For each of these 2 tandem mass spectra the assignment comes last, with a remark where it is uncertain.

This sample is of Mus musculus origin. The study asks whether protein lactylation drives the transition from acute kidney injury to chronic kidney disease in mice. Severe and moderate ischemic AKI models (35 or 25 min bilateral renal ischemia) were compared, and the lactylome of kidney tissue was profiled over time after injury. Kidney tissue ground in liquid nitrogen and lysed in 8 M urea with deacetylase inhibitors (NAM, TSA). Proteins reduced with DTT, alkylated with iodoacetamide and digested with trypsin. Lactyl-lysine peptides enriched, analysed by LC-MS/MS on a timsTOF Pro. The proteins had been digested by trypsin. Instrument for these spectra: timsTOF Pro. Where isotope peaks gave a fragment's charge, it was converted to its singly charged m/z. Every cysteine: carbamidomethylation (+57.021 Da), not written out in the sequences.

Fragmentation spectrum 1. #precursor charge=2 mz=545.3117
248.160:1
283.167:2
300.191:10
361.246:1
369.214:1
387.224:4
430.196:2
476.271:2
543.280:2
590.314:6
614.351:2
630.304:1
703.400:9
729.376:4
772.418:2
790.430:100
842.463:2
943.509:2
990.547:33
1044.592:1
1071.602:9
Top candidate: VK[+72.0211]SLNDITK [medium, 75%]
Labelled peaks:
790.430 y7
990.547 y8
300.191 b2
703.400 y6
590.314 y5
729.376 b6
387.224 b3
772.418 y7-18
842.463 b7
430.196 internal SLND
476.271 y4
943.509 b8
283.167 b2-17
614.351 b5
369.214 b3-18
248.160 y2
361.246 y3

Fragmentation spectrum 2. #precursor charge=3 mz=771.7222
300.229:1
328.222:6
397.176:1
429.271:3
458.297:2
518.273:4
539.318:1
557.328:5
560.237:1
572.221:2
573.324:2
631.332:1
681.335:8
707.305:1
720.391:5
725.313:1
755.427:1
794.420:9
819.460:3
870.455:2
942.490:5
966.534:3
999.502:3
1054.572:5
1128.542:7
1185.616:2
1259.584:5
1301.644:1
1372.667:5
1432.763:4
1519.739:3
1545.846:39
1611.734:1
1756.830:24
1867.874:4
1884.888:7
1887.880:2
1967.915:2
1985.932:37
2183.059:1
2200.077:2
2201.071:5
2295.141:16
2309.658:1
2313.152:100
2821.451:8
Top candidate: no reliable match